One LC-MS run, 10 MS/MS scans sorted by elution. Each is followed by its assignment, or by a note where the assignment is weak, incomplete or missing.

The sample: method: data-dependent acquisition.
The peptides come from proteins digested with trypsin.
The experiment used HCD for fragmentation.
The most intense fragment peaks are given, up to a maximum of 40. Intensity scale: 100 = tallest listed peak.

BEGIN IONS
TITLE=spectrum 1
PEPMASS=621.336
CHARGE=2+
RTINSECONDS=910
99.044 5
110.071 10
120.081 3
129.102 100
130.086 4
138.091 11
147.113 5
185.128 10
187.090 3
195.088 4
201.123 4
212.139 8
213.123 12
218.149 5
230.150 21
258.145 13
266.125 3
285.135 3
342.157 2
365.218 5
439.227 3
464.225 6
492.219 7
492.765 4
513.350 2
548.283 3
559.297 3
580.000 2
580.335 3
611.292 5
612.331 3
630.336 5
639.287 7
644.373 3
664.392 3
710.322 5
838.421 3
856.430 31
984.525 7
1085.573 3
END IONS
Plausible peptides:
* [Carbamidomethyl]-VTKPEAGHFAK: 85%
* something unlisted: 15%
Chemical formula: C56H88N16O16 | Intensity explained: 77% | Bonds covered: 8 of 10 | Order taken from the database: P4-E5, G7-H8
Matched peaks:
  147.113 y1
  218.149 y2
  365.218 y3
  559.297 y5
  630.336 y6
  856.430 y8
  984.525 y9
  492.765 y9²⁺
  1085.573 y10
  258.145 b2
  612.331 b5
  439.227 b8²⁺
  548.283 b10²⁺
  130.086 y1-NH3
  201.123 y2-NH3
  838.421 y8-H2O
  129.102 a1
  230.150 a2
  195.088 internal GH
  266.125 internal AGH
  285.135 internal HF
  342.157 internal GHF
  492.219 internal PEAGH
  639.287 internal PEAGHF
  110.071 imm H
  120.081 imm F

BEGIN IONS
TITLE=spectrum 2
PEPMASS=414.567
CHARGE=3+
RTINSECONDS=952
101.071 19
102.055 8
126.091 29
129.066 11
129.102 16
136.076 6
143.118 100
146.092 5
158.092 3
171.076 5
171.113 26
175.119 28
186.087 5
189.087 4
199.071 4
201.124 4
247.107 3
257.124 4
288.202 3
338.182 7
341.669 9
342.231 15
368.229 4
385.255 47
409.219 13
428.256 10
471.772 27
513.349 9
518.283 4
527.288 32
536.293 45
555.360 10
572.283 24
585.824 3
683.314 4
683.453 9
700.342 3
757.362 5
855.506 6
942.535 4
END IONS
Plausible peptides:
* AVESGDK[Acetyl]KPLR: 45%
* AVESGDKK[Acetyl]PLR: 40%
Matched peaks for the first candidate:
  175.119 y1
  288.202 y2
  385.255 y3
  513.349 y4
  683.453 y5
  342.231 y5²⁺
  855.506 y7
  428.256 y7²⁺
  942.535 y8
  471.772 y8²⁺
  536.293 y9²⁺
  585.824 y10²⁺
  171.113 b2
  158.092 y1-NH3
  368.229 y3-NH3
  527.288 y9-H2O²⁺
  143.118 a2
  102.055 imm E
  126.091 imm K(ac)-NH3

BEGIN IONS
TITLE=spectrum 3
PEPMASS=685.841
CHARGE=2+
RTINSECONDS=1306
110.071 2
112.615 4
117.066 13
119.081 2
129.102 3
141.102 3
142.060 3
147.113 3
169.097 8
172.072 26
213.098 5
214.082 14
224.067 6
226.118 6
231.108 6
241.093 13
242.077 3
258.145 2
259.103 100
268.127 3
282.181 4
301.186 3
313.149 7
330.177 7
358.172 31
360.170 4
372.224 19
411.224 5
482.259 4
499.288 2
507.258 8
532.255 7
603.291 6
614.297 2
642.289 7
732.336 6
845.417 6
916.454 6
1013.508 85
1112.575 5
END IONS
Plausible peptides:
* [Carbamidomethyl]-SNVPALEAC[Carbamidomethyl]PQK: 70%
* something unlisted: 30%
Matched peaks:
  147.113 y1
  372.224 y3
  532.255 y4
  603.291 y5
  732.336 y6
  845.417 y7
  916.454 y8
  1013.508 y9
  507.258 y9²⁺
  1112.575 y10
  259.103 b2
  358.172 b3
  129.102 y1-H2O
  258.145 y2-NH3
  241.093 b2-H2O
  242.077 b2-NH3
  117.066 a1
  231.108 a2
  330.177 a3
  141.102 internal PA-CO
  169.097 internal PA
  226.118 internal PQ
  282.181 internal PAL
  411.224 internal PALE
  482.259 internal PALEA
  642.289 internal PALEAC[Carbamidomethyl]

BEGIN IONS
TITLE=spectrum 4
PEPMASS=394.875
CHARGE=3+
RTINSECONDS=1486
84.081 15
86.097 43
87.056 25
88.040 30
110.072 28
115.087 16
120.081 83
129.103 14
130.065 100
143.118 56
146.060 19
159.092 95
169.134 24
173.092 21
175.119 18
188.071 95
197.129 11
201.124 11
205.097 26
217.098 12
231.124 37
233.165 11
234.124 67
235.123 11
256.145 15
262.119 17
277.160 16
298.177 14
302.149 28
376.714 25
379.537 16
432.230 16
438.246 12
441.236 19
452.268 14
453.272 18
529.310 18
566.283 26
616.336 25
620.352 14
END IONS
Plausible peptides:
* NFGKHPVTPW: 35%
* something unlisted: 65%
Matched peaks:
  205.097 y1
  302.149 y2
  262.119 b2
  441.236 b8²⁺
  566.283 b5-H2O
  432.230 b8-H2O²⁺
  87.056 a1
  234.124 a2
  298.177 internal PVT
  84.081 imm K-NH3
  110.072 imm H
  120.081 imm F
  159.092 imm W

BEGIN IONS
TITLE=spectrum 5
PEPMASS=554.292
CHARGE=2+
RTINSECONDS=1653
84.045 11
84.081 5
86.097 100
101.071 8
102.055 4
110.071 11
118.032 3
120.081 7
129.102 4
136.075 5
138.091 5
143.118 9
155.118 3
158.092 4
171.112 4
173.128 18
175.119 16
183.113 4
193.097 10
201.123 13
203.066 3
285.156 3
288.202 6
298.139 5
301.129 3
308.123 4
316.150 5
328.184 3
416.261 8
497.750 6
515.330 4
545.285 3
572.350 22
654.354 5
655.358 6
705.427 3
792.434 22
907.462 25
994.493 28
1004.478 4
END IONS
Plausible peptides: none found

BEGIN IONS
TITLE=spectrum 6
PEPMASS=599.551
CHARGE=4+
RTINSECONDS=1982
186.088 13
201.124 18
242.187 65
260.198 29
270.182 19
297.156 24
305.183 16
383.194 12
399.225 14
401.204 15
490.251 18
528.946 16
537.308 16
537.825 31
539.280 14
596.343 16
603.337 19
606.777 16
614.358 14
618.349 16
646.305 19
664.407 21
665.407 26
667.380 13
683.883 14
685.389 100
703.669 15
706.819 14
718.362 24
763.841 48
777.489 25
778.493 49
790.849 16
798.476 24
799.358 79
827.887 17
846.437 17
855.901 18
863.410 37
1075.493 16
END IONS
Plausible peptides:
* [Carbamidomethyl]-KVLESAIANAEHNDGADIDDLK: 55%
* K[Carbamidomethyl]VLESAIANAEHNDGADIDDLK: 10%
* KVLE[Carbamidomethyl]SAIANAEHNDGADIDDLK: 5%
* something unlisted: 30%
Matched peaks for the first candidate:
  260.198 y2
  490.251 y4
  603.337 y5
  718.362 y6
  1075.493 y10
  606.777 y11²⁺
  706.819 y13²⁺
  763.841 y14²⁺
  799.358 y15²⁺
  855.901 y16²⁺
  614.358 b5
  685.389 b6
  798.476 b7
  242.187 y2-H2O
  790.849 y15-NH3²⁺
  596.343 b5-H2O
  667.380 b6-H2O
  186.088 internal AN
  401.204 internal LESA

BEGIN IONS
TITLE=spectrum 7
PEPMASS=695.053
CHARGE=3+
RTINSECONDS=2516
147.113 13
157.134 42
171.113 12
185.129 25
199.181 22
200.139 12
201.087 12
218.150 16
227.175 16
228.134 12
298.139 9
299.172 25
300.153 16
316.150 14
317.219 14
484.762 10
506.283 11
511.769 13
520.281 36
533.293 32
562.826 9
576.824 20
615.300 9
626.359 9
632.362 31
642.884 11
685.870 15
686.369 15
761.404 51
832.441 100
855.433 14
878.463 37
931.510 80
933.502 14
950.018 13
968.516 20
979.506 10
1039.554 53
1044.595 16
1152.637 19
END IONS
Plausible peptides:
* ALNLQDK[Carbamidomethyl]QAIVAEVSEVAK: 45%
* ALNLQD[Carbamidomethyl]KQAIVAEVSEVAK: 25%
* something unlisted: 30%
Matched peaks for the first candidate:
  147.113 y1
  218.150 y2
  317.219 y3
  533.293 y5
  632.362 y6
  761.404 y7
  832.441 y8
  931.510 y9
  1044.595 y10
  950.018 y17²⁺
  185.129 b2
  299.172 b3
  968.516 b8
  484.762 b8²⁺
  1039.554 b9
  520.281 b9²⁺
  1152.637 b10
  576.824 b10²⁺
  626.359 b11²⁺
  933.502 b17²⁺
  200.139 y2-H2O
  511.769 b9-NH3²⁺
  157.134 a2
  171.113 internal VA
  201.087 internal AE
  228.134 internal LN
  298.139 internal EVS-H2O
  316.150 internal EVS

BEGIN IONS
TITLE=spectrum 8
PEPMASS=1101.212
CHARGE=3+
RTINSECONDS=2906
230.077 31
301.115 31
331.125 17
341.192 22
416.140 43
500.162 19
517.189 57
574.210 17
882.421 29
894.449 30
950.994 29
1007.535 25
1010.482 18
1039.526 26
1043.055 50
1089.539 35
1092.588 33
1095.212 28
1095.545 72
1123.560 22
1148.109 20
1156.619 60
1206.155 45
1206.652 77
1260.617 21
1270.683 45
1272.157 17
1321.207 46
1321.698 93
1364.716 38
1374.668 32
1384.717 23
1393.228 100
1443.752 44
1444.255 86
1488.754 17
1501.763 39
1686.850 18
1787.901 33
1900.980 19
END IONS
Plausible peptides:
* DANDTGSTEVQVALLTAQINHLQGHFAEH[Carbamidomethyl]K: 70%
* something unlisted: 30%
Matched peaks:
  341.192 y2
  882.421 y7
  1010.482 y8
  1123.560 y9
  1260.617 y10
  1374.668 y11
  1787.901 y15
  894.449 y15²⁺
  1900.980 y16
  950.994 y16²⁺
  1007.535 y17²⁺
  1043.055 y18²⁺
  1092.588 y19²⁺
  1156.619 y20²⁺
  1206.155 y21²⁺
  1270.683 y22²⁺
  1321.207 y23²⁺
  1364.716 y24²⁺
  1393.228 y25²⁺
  1443.752 y26²⁺
  301.115 b3
  416.140 b4
  517.189 b5
  574.210 b6
  1148.109 y20-NH3²⁺
  1384.717 y25-NH3²⁺
  500.162 b5-NH3
  1095.212 precursor-H2O³⁺
  1095.545 precursor-NH3³⁺
  230.077 internal ND
  331.125 internal NDT
  1206.652 y21²⁺ M+1
  1321.698 y23²⁺ M+1
  1444.255 y26²⁺ M+1

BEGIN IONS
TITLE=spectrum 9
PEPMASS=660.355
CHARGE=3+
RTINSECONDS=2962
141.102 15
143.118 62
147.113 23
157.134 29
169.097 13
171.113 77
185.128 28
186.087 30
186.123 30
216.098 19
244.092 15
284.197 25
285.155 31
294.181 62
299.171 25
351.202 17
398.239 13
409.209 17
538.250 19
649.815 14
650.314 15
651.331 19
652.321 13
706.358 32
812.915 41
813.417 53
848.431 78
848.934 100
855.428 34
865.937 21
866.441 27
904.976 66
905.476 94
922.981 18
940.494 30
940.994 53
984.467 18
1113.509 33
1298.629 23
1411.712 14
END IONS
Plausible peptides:
* VAIANVLK[Carbamidomethyl]EEGFIEDFK: 75%
* something unlisted: 25%
Matched peaks:
  147.113 y1
  294.181 y2
  409.209 y3
  538.250 y4
  651.331 y5
  855.428 y7
  984.467 y8
  1113.509 y9
  1298.629 y10
  649.815 y10²⁺
  1411.712 y11
  706.358 y11²⁺
  812.915 y13²⁺
  848.431 y14²⁺
  904.976 y15²⁺
  940.494 y16²⁺
  171.113 b2
  284.197 b3
  143.118 a2
  157.134 internal AI-CO
  185.128 internal AI
  186.087 internal AN
  285.155 internal ANV
  299.171 internal IAN
  398.239 internal IANV
  650.314 y10²⁺ M+1
  813.417 y13²⁺ M+1
  848.934 y14²⁺ M+1
  905.476 y15²⁺ M+1
  940.994 y16²⁺ M+1

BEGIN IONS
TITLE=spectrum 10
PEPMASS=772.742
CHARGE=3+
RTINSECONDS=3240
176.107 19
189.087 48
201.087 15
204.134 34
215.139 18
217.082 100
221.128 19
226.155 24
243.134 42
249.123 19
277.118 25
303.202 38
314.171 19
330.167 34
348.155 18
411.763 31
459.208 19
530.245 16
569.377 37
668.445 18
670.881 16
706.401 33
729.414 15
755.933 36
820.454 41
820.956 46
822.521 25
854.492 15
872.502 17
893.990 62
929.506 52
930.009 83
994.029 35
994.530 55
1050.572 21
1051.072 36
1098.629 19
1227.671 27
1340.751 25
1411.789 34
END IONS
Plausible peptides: unknown